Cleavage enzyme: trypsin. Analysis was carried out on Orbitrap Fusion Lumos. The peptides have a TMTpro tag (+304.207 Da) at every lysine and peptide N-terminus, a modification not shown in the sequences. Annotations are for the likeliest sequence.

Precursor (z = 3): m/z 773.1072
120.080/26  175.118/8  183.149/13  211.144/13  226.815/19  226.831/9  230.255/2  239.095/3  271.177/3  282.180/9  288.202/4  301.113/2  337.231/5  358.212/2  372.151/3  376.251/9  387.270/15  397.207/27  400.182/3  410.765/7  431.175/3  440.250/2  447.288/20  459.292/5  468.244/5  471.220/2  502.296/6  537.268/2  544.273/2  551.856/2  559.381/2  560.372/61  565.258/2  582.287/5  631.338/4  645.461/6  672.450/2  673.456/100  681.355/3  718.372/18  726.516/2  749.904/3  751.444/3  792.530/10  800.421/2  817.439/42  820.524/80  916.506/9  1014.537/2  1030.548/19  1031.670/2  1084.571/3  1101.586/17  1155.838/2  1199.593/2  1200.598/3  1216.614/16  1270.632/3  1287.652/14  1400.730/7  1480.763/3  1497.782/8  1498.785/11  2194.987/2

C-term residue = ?
R, that is, arginine.

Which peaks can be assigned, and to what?
175.118: y1 +R
288.202: y2 +L
387.270: y3 +V
502.296: y4 +D
631.338: y5 +E
718.372: y6 +S
817.439: y7 +V
916.506: y8 +V
1030.548: y9 +N
1101.586: y10 +A
1216.614: y11 +D
1287.652: y12 +A
1400.730: y13 +L
1497.782: y14 +P
376.251: b1 +A
447.288: b2 +A
560.372: b3 +L
673.456: b4 +L
820.524: b5 +F
271.177: y2-NH3
1199.593: y11-NH3
1270.632: y12-NH3
1480.763: y14-NH3
645.461: a4
792.530: a5
183.149: PL-CO internal
211.144: PL internal
282.180: PLA internal
301.113: DAN internal
358.212: LFP internal
372.151: ADAN internal
397.207: PLAD internal
400.182: DANV internal
431.175: VSED internal
468.244: PLADA internal
582.287: PLADAN internal
120.080: imm. F
1200.598: y11-NH3 isotope
1498.785: y14 isotope

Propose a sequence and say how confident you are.
AALLFPLADANVVSEDVLR
P(correct): 0.99
Competing matches: nothing close

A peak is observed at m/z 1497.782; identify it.
Ion y14 is the peak at m/z 1497.782: the last 14 residues (PLADANVVSEDVLR), charge 1+.

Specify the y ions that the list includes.
y1, y2, y3, y4, y5, y6, y7, y8, y9, y10, y11, y12, y13 and y14.

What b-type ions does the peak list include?
b1, b2, b3, b4 and b5.